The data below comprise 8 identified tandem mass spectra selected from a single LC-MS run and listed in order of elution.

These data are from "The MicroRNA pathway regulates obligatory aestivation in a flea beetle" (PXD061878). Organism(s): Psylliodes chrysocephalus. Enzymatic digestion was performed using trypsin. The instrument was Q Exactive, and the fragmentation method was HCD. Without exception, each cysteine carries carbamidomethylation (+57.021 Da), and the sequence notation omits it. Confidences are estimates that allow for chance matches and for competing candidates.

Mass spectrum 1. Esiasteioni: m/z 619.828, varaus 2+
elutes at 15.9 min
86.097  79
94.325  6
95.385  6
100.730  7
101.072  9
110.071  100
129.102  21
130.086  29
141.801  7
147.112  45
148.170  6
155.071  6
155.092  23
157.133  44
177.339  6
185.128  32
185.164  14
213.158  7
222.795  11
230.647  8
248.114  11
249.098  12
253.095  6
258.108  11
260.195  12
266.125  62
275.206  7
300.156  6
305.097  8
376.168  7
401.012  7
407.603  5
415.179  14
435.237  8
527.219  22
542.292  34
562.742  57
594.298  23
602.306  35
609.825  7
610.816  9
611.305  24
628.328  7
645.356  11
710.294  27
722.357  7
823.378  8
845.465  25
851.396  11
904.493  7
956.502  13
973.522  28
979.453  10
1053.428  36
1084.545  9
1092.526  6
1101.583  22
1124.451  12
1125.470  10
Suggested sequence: HQQSIQEQLK - 0.99
Molecular formula: C52H87N17O18; Stretches of unproven order: S4-I5
Ions assigned: 86.097 -> L/I immonium; 101.072 -> Q immonium; 110.071 -> H immonium; 129.102 -> y1-H2O; 130.086 -> y1-NH3; 147.112 -> y1; 248.114 -> b2-H2O; 249.098 -> b2-NH3; 258.108 -> internal-QE; 260.195 -> y2; 266.125 -> b2; 376.168 -> b3-H2O; 542.292 -> y9-H2O^2; 594.298 -> b5; 610.816 -> precursor-H2O^2; 611.305 -> precursor-NH3^2; 628.328 -> y5-NH3; 645.356 -> y5; 722.357 -> b6; 845.465 -> y7; 851.396 -> b7; 956.502 -> y8-NH3; 973.522 -> y8; 979.453 -> b8; 1084.545 -> y9-NH3; 1092.526 -> b9; 1101.583 -> y9

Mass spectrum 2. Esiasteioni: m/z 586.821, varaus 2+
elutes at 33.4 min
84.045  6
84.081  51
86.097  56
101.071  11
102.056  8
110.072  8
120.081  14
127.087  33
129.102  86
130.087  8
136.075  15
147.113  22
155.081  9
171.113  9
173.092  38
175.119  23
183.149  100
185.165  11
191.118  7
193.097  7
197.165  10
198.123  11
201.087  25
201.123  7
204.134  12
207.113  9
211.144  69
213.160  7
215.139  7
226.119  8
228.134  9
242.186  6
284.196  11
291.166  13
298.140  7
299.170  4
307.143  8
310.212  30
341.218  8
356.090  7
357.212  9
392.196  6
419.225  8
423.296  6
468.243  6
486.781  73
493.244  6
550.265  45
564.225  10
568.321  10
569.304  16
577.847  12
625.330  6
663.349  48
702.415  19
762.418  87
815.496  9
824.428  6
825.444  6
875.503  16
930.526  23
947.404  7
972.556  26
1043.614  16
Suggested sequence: AEPIVLGTNMK - 0.99
Molecular formula: C51H89N13O16S; Stretches of unproven order: A1-E2, N9-M10
Ions assigned: 84.045 -> E-H2O immonium; 84.081 -> K-NH3 immonium; 86.097 -> L/I immonium; 102.056 -> E immonium; 129.102 -> y1-H2O; 130.087 -> y1-NH3; 147.113 -> y1; 173.092 -> a2; 201.087 -> b2; 298.140 -> b3; 310.212 -> internal-PIV; 392.196 -> y3; 423.296 -> internal-PIVL; 486.781 -> y9^2; 493.244 -> y4; 550.265 -> y5; 663.349 -> y6; 762.418 -> y7; 875.503 -> y8; 972.556 -> y9

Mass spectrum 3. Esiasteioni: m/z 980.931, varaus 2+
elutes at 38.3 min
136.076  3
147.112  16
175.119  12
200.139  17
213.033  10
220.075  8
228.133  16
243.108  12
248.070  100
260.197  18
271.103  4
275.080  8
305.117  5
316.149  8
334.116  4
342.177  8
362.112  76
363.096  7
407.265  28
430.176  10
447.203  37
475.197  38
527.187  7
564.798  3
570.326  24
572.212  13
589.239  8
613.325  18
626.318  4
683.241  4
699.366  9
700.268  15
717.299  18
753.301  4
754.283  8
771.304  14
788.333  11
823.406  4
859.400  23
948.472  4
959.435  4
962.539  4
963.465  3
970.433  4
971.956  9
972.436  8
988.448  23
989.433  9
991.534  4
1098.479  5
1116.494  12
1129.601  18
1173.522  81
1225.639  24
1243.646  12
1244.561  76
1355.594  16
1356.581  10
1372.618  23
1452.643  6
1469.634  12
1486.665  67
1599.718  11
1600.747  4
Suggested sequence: SCNINQAGQECEYFLK - 0.99
Molecular formula: C82H125N23O29S2; Stretches of unproven order: S1-C2
Ions assigned: 136.076 -> Y immonium; 147.112 -> y1; 200.139 -> internal-NI-CO; 220.075 -> a2; 228.133 -> internal-NI; 243.108 -> internal-NQ; 248.070 -> b2; 260.197 -> y2; 275.080 -> internal-CN; 334.116 -> a3; 342.177 -> internal-NIN; 362.112 -> b3; 407.265 -> y3; 447.203 -> a4; 475.197 -> b4; 570.326 -> y4; 572.212 -> b5-NH3; 589.239 -> b5; 699.366 -> y5; 700.268 -> b6-NH3; 717.299 -> b6; 771.304 -> b7-NH3; 788.333 -> b7; 859.400 -> y6; 970.433 -> y7-H2O; 988.448 -> y7; 1116.494 -> y8; 1173.522 -> y9; 1244.561 -> y10; 1355.594 -> y11-NH3; 1372.618 -> y11; 1469.634 -> y12-NH3; 1486.665 -> y12

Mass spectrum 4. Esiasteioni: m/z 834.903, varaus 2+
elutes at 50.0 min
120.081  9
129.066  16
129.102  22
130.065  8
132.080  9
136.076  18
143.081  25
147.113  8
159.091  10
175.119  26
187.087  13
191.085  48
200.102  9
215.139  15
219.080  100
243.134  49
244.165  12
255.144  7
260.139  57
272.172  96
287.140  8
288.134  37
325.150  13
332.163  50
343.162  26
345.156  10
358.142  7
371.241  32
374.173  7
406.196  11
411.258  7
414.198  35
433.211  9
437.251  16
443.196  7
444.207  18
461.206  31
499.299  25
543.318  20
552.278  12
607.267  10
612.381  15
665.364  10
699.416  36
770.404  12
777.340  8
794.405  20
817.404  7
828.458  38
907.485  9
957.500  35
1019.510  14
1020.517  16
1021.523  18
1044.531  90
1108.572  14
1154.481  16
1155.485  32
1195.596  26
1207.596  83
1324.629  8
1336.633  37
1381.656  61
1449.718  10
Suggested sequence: TWGESSNLEIDYVR - 0.90
Molecular formula: C73H109N19O26; Stretches of unproven order: T1-W2, Y12-V13
Ions assigned: 136.076 -> Y immonium; 159.091 -> W immonium; 175.119 -> y1; 260.139 -> a2; 288.134 -> b2; 345.156 -> b3; 437.251 -> y3; 444.207 -> internal-SNLE; 552.278 -> y4; 665.364 -> y5; 794.405 -> y6; 907.485 -> y7; 1021.523 -> y8; 1108.572 -> y9; 1195.596 -> y10; 1324.629 -> y11; 1381.656 -> y12
Likely co-fragmented peptide: SMLEYSEESLQVPR (2+, m/z 834.40): 219.080 -> b2; 272.172 -> y2; 332.163 -> b3; 371.241 -> y3; 461.206 -> b4; 499.299 -> y4; 612.381 -> y5; 699.416 -> y6; 828.458 -> y7; 957.500 -> y8; 1044.531 -> y9; 1207.596 -> y10; 1336.633 -> y11; 1449.718 -> y12

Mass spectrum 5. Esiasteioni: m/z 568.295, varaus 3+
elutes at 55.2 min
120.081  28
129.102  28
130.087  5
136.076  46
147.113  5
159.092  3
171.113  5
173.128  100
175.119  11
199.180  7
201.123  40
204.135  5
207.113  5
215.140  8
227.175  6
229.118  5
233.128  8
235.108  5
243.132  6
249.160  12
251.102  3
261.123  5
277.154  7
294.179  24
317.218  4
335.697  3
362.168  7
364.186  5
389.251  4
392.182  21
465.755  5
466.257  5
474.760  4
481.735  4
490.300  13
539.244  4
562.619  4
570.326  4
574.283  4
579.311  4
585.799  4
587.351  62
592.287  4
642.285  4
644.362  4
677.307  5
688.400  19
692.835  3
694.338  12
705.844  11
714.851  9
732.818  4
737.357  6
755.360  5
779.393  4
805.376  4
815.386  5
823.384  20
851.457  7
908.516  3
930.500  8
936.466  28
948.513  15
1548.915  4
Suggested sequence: TVYLDYPYTPTTLR - 0.99
Molecular formula: C80H119N17O24; Stretches of unproven order: T1-V2, L4-Y6, T12-L13
Ions assigned: 136.076 -> Y immonium; 173.128 -> a2; 175.119 -> y1; 201.123 -> b2; 215.140 -> internal-TL; 229.118 -> internal-LD; 233.128 -> internal-YP-CO; 249.160 -> internal-YL-CO; 261.123 -> internal-YP; 277.154 -> internal-YL; 294.179 -> y5^2; 335.697 -> y6-H2O^2; 362.168 -> internal-PYT; 364.186 -> b3; 389.251 -> y3; 392.182 -> internal-YLD; 465.755 -> y8-H2O^2; 466.257 -> y8-H2O^2+i; 474.760 -> y8^2; 490.300 -> y4; 562.619 -> precursor-NH3^3; 570.326 -> y5-NH3; 574.283 -> b5-H2O; 587.351 -> y5; 688.400 -> y6; 737.357 -> b6-H2O; 755.360 -> b6; 851.457 -> y7; 930.500 -> y8-H2O; 948.513 -> y8

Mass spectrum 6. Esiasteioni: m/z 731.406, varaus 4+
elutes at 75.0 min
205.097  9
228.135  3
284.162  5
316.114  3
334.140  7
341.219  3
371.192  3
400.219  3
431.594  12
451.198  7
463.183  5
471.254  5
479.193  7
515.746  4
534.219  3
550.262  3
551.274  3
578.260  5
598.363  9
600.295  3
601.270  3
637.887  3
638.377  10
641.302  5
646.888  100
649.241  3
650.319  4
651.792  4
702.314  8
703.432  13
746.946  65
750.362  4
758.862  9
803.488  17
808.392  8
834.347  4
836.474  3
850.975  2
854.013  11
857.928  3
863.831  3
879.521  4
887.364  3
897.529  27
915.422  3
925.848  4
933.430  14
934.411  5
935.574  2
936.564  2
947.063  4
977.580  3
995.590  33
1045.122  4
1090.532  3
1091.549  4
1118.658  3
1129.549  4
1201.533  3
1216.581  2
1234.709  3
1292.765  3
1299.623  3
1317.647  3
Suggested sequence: FGEEADGKVPVSTISIPPLGEILELRR - 0.99
Molecular formula: C131H216N34O41; Stretches of unproven order: G7-K8, P18-R27
Ions assigned: 205.097 -> b2; 284.162 -> internal-PVS; 316.114 -> internal-GEE; 334.140 -> b3; 400.219 -> internal-DGKV; 431.594 -> y11^3; 463.183 -> b4; 515.746 -> b10^2; 534.219 -> b5; 598.363 -> y10^2; 637.887 -> y11-H2O^2; 638.377 -> y11-NH3^2; 646.888 -> y11^2; 649.241 -> b6; 650.319 -> b13-H2O^2; 703.432 -> y12^2; 746.946 -> y13^2; 803.488 -> y14^2; 854.013 -> y15^2; 863.831 -> y24^3; 897.529 -> y16^2; 915.422 -> b9-H2O; 925.848 -> y26^3; 933.430 -> b9; 947.063 -> y17^2; 995.590 -> y18^2; 1045.122 -> y19^2; 1129.549 -> b11; 1216.581 -> b12; 1292.765 -> y11; 1299.623 -> b13-H2O

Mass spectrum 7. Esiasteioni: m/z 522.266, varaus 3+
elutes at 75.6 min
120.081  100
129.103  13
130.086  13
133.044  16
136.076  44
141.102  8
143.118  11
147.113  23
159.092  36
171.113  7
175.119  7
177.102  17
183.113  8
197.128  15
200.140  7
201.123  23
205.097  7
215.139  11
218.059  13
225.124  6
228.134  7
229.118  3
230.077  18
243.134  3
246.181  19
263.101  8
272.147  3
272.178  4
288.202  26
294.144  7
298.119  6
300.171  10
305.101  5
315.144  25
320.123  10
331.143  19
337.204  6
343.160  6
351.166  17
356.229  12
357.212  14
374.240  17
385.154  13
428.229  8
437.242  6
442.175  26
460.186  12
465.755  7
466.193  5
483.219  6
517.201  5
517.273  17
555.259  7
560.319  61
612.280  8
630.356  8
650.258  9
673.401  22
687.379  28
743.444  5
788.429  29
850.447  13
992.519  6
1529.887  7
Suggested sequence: EICGLGFDLWQVK - 0.99
Molecular formula: C72H109N17O20S; Stretches of unproven order: E1-I2, C3-G4, G6-F7
Ions assigned: 120.081 -> F immonium; 129.103 -> y1-H2O; 130.086 -> y1-NH3; 133.044 -> C(cam) immonium; 143.118 -> internal-GL-CO; 147.113 -> y1; 159.092 -> W immonium; 171.113 -> internal-GL; 177.102 -> internal-GF-CO; 200.140 -> internal-QV-CO; 201.123 -> internal-DL-CO; 205.097 -> internal-GF; 215.139 -> a2; 218.059 -> internal-CG; 225.124 -> b2-H2O; 228.134 -> internal-QV; 229.118 -> internal-DL; 243.134 -> b2; 246.181 -> y2; 263.101 -> internal-FD; 272.147 -> y4-NH3^2; 300.171 -> internal-LW; 315.144 -> internal-WQ; 320.123 -> internal-GFD; 331.143 -> internal-ICG; 337.204 -> y5^2; 356.229 -> y3-H2O; 357.212 -> y3-NH3; 374.240 -> y3; 385.154 -> b3-H2O; 428.229 -> internal-LWQ; 442.175 -> b4-H2O; 460.186 -> b4; 555.259 -> b5-H2O; 560.319 -> y4; 612.280 -> b6-H2O; 673.401 -> y5; 788.429 -> y6; 992.519 -> y8

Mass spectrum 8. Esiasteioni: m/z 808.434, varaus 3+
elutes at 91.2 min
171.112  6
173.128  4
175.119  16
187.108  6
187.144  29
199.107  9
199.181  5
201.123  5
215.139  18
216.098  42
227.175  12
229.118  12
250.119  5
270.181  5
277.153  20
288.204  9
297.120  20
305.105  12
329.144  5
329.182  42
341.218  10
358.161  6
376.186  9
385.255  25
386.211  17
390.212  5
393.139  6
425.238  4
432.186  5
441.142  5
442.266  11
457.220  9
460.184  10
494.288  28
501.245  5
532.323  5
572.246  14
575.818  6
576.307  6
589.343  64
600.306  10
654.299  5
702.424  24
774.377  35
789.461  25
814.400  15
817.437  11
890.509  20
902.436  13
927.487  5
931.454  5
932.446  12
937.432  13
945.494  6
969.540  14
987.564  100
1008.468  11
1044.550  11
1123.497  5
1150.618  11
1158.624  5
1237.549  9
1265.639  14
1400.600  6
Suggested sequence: TNLLFLDVELDYPTSLGFPLR - 0.99
Molecular formula: C114H175N25O33; Stretches of unproven order: T1-N2, V8-L10, S15-G17
Ions assigned: 171.112 -> internal-LG; 173.128 -> internal-SL-CO; 175.119 -> y1; 199.107 -> internal-PT; 199.181 -> internal-LL-CO; 201.123 -> internal-SL; 216.098 -> b2; 227.175 -> internal-LL; 229.118 -> internal-LD; 288.204 -> y2; 329.182 -> b3; 341.218 -> internal-NLL; 358.161 -> internal-ELD; 376.186 -> internal-FLD; 385.255 -> y3; 425.238 -> b4-NH3; 442.266 -> b4; 494.288 -> y9^2; 532.323 -> y4; 575.818 -> y10^2; 589.343 -> b5; 702.424 -> b6; 789.461 -> y7; 817.437 -> b7; 890.509 -> y8; 969.540 -> y9-H2O; 987.564 -> y9; 1150.618 -> y10; 1158.624 -> b10; 1265.639 -> y11